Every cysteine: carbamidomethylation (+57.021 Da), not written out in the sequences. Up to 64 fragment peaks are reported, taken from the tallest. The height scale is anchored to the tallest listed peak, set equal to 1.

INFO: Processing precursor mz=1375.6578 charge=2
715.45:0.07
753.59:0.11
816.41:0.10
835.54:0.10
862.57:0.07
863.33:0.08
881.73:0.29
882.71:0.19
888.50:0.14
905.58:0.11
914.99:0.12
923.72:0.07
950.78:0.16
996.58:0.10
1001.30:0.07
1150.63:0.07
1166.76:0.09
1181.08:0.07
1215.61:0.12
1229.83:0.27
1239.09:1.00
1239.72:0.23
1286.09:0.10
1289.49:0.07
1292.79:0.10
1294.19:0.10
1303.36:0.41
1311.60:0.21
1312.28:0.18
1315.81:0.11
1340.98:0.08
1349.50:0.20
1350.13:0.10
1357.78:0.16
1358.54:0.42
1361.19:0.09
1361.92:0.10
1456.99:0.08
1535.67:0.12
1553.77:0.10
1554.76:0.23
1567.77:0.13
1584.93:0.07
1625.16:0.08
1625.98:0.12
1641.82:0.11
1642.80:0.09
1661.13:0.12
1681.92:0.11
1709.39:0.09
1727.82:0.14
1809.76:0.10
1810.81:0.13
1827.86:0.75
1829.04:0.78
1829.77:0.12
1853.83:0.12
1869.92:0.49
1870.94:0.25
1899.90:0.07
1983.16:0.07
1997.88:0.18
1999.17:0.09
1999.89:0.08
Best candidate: SSFENSVTAPAGNQGHGLDKSEFDKK [0.90]
Mods: none | Molecular formula: C117H180N34O43 | Monoisotopic mass: 2749.2944 Da | Error: +2.4 ppm | Backbone bonds with an ion: 9 of 25 | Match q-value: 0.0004 | Source protein: Aconitate hydratase A (acnA, P63433) | Residues: 392-417 | Neutral mass: 2749.301 Da | Residues the ladder does not order: S1-E4, N5-V7, T8-A9, P10-G15, G17-L18, S21-F23, D24-K26
Fragment annotation: y6 at 753.59, y8 at 996.58, y10 at 1166.76, y11 at 1303.36, y17 at 1827.86, y19 at 1999.89, y22(2+) at 1150.63, b19 at 1869.92, b20 at 1997.88, b23(2+) at 1181.08, y7-H2O at 863.33, y17-H2O at 1809.76, y17-NH3 at 1810.81, y19-NH3 at 1983.16, b16-NH3 at 1567.77, y17-H2O(2+) or b9-H2O at 905.58, b17 or y15-H2O at 1641.82, y17 13C at 1829.04, b19 13C at 1870.94

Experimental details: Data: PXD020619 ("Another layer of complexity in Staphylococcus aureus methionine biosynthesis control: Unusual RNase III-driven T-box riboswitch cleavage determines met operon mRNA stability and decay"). Derived from Staphylococcus aureus subsp. aureus str. Newman. Digestion: trypsin. Fragmentation method: CID. Expect fragment mass errors of up to 0.5 m/z.